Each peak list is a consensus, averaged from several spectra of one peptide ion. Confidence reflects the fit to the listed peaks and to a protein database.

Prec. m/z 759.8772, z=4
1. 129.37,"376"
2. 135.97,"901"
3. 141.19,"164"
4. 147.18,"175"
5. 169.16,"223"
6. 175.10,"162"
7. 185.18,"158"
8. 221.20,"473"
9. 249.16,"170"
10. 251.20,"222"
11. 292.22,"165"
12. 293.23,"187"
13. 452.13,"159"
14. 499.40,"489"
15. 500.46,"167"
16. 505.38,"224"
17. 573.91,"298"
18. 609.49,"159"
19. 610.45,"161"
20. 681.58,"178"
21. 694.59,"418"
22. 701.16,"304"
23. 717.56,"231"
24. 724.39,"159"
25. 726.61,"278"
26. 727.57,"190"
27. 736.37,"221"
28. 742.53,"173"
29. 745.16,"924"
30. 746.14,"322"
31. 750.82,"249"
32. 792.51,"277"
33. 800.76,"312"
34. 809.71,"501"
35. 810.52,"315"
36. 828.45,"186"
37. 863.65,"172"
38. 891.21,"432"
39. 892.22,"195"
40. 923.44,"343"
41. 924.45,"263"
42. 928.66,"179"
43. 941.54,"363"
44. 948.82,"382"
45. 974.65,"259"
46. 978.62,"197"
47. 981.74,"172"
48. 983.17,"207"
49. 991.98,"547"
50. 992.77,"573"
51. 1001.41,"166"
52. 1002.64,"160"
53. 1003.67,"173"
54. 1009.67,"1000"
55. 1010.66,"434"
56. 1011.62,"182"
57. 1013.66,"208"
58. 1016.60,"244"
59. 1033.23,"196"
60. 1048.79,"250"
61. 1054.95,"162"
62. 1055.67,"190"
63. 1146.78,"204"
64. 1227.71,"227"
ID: TFTSM[Oxidation]DELISDYETGALHPADVKPALAK
Est. probability: 99%
Next best: none
Formula: C134H210N32O46S; Calculated monoisotopic mass: 3035.4798 Da; Cleavages seen: 14 of 27; Residues the ladder does not order: T1-F2, T3-E7, G15-L17, P19-D21, V22-K23, P24-A27
Fragment matches: y1+ (147.18), y5+ (499.40), y7+ (726.61), y10+ (1009.67), y10++ (505.38), y11+ (1146.78), y11++ (573.91), y14++ (694.59), y15++ (745.16), y16++ (809.71), y17++ (891.21), y18++ (948.82), y19++ (991.98), y20++ (1048.79), b2+ (249.16), b7+ (828.45), b8+ (941.54), y6-H2O+ (609.49), y6-NH3+ (610.45), b8-H2O+ (923.44), a2+ (221.20), imm(Y) (135.97), y5+ isotope (500.46), y10+ isotope (1010.66)

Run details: This one is from Zea mays. Dissociation method: HCD. Fragments were measured at unit resolution, so match them within 0.5 m/z.